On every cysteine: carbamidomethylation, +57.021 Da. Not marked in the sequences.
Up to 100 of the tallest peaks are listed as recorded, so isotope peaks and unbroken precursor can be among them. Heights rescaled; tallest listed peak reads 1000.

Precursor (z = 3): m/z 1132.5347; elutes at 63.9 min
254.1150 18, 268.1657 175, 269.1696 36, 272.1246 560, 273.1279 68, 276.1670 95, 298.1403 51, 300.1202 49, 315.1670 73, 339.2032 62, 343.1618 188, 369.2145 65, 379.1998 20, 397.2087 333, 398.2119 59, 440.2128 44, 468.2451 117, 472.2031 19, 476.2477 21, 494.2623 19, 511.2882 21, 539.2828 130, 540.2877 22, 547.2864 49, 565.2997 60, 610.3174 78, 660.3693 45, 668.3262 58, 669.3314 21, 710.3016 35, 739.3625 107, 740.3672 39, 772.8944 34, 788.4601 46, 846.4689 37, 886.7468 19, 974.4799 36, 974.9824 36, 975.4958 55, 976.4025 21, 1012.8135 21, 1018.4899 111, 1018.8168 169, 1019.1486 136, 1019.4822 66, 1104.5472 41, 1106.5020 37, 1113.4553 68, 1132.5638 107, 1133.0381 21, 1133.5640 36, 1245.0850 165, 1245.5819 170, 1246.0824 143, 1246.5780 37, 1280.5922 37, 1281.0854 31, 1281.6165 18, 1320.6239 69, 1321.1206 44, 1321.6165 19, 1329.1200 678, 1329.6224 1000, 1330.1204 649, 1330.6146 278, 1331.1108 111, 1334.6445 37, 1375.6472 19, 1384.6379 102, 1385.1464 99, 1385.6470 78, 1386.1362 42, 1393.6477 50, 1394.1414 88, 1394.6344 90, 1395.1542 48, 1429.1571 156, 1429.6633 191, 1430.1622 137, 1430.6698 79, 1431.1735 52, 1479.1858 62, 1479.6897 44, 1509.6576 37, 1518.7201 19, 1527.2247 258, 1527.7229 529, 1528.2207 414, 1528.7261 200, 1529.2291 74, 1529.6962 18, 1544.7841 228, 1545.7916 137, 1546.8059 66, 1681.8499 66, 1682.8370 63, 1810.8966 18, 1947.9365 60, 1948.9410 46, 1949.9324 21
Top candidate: AEAAPVAEPAPEEADHEHPLTEEESVLAAETR
Match confidence: 99%
Calculated mass: 3394.5801 Da | Share of listed intensity explained: 83% | Cleavages seen: 20 of 31 | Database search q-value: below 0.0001 | Protein match: Helicase domain protein (Pden_1828, A1B331) | Taxon: Paracoccus denitrificans
Fragment assignments: y24(2+) iso1 = 1329.6224; y24(2+) = 1329.1200; y24(2+) iso2 = 1330.1204; b3 = 272.1246; y28(2+) iso1 = 1527.7229; y28(2+) iso2 = 1528.2207; int PVAE = 397.2087; y24(2+) iso3 = 1330.6146; y28(2+) = 1527.2247; y14 = 1544.7841; y28(2+) iso3 = 1528.7261; y26(2+) iso1 = 1429.6633; b4 = 343.1618; int APV = 268.1657; y22(2+) iso1 = 1245.5819; y22(2+) = 1245.0850; y26(2+) = 1429.1571; y22(2+) iso2 = 1246.0824; y26(2+) iso2 = 1430.1622; y14 iso1 = 1545.7916; b6 = 539.2828; b8 = 739.3625; y25-H2O(2+) = 1384.6379; y25-H2O(2+) iso1 = 1385.1464; y2 = 276.1670; y25(2+) iso2 = 1394.6344; y25(2+) iso1 = 1394.1414; y26(2+) iso3 = 1430.6698; b7 = 610.3174; y25-H2O(2+) iso2 = 1385.6470; a4 = 315.1670; y24-NH3(2+) = 1320.6239; b3 iso1 = 273.1279; y14 iso2 = 1546.8059; y15 = 1681.8499; int AAPV = 339.2032; int PVAEPA = 565.2997; y17 = 1947.9365; int PVAE iso1 = 398.2119; y9 = 975.4958; int AEP = 298.1403; y25(2+) = 1393.6477; y5 = 547.2864; y17 iso1 = 1948.9410; y6 = 660.3693; b5 = 440.2128; y24-NH3(2+) iso1 = 1321.1206; y10 = 1104.5472; b8 iso1 = 740.3672; y23(2+) = 1280.5922; y12 = 1334.6445; y22(2+) iso3 = 1246.5780; y8 = 846.4689; int APV iso1 = 269.1696; y17(2+) = 974.4799; y17(2+) iso1 = 974.9824; y14(2+) = 772.8944; y23(2+) iso1 = 1281.0854; b6 iso1 = 540.2877; a6 = 511.2882; y4 = 476.2477; y17 iso2 = 1949.9324; y24-NH3(2+) iso2 = 1321.6165; int PVAEP = 494.2623; y28-NH3(2+) = 1518.7201; y16 = 1810.8966; b3-H2O = 254.1150

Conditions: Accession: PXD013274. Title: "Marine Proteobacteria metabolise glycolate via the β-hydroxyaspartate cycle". Organism of origin: Paracoccus denitrificans PD1222. Conditions of this sample: strain: PD1222; material: cells; time: mid-exponential phase; extract: SDS lysate, tryptic peptides (SP3). Cleavage enzyme: trypsin. Instrument = Q Exactive.